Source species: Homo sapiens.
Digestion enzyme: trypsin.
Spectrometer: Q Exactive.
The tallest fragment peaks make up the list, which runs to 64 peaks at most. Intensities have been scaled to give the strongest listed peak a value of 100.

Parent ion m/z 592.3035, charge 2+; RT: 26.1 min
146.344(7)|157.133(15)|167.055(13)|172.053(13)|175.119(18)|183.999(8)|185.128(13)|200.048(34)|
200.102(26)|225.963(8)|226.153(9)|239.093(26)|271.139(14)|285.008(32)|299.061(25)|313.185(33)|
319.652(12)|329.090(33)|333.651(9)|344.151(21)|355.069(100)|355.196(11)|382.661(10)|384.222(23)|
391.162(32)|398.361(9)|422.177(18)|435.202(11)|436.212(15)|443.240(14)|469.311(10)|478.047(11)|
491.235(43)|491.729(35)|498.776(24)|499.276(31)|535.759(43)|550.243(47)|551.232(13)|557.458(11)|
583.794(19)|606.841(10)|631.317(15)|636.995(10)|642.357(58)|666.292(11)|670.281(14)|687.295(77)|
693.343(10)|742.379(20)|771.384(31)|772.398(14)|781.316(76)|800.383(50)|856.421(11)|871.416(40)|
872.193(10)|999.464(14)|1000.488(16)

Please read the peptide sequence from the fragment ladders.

For precursor m/z 592.3035 and charge 2+: neutral mass 1182.592 Da.

For the y series, read from the C-terminus and start from water plus a proton (19.018):
y1 175.119: +156.101 = R
y3 422.177: +247.058 = a mass that would fit C(+57.02) + S
y4 550.243: +128.066 = Q
y5 687.295: +137.052 = H
y6 800.383: +113.088 = L/I
y7 871.416: +71.033 = A
y8 999.464: +128.048 = Q
MH+ exceeds the last y ion by 184.14, corresponding to a mass that would fit A + L/I

b ions: N-terminus first, starting mass one proton (1.007):
b2 185.128: +184.121 = a mass that would fit A + L/I
b3 313.185: +128.057 = Q
b4 384.222: +71.037 = A

Result: [184.121 Da]QALHQ[247.058 Da]R, incomplete where a mass is shown. Read L as L or I.

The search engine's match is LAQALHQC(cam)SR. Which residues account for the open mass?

Gap 184.121 -> LA (184.121)
Gap 247.058 -> C(cam)S (247.063)
The whole peptide comes to 1182.593 Da, against 1182.592 measured.

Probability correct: 99%
Marked peaks:
157.133 a2
175.119 y1
185.128 b2
271.139 internal AQA
313.185 b3
344.151 y5(2+)
384.222 b4
422.177 y3
436.212 y7(2+)
491.235 y8-18(2+)
491.729 y8-17(2+)
535.759 y9(2+)
550.243 y4
583.794 p-17(2+)
670.281 y5-17
687.295 y5
800.383 y6
871.416 y7
999.464 y8